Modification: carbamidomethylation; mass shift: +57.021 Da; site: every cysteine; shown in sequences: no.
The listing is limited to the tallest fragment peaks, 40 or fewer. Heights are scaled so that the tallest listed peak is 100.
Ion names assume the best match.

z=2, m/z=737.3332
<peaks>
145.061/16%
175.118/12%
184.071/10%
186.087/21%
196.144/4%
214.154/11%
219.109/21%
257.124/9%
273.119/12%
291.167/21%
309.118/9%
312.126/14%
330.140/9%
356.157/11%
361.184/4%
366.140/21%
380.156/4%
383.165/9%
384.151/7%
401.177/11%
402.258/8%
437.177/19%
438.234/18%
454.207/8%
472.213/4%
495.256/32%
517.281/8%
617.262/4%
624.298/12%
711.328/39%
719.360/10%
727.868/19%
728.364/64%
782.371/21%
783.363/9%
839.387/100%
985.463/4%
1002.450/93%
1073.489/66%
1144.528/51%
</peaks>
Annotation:
mz,ion
291.167,y3 +GSK
438.234,y4 +F
495.256,y5 +G
624.298,y6 +E
711.328,y7 +S
782.371,y8 +A
839.387,y9 +G
1002.450,y10 +Y
1073.489,y11 +A
1144.528,y12 +A
145.061,b2 +GS
330.140,b4 +GQ
401.177,b5 +A
472.213,b6 +A
184.071,b3-H2O
312.126,b4-H2O
383.165,b5-H2O
384.151,b5-NH3
454.207,b6-H2O
617.262,b7-H2O
186.087,internal-GQ
257.124,internal-GQA
273.119,internal-SGQ
Proposed peptides:
- GSGQAAYGASEGFGSK | 99%
Theoretical neutral mass: 1472.6532 Da
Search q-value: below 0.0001
Protein: FHA domain-containing protein (B9G79_14330, A0A1Z3NAZ7)
Measured neutral mass: 1472.652 Da

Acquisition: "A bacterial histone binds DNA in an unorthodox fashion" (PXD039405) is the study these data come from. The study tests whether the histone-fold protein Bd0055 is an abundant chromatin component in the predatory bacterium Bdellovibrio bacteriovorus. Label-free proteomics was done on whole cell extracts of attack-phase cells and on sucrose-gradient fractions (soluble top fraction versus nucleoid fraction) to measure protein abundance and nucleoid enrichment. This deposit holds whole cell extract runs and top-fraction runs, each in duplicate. Sample conditions: organism: Bdellovibrio bacteriovorus; material: cells; extract: whole cell extract; method: Q Exactive, HCD, 120 min gradient. Enzyme used for proteolysis: trypsin. Spectra were acquired by HCD fragmentation.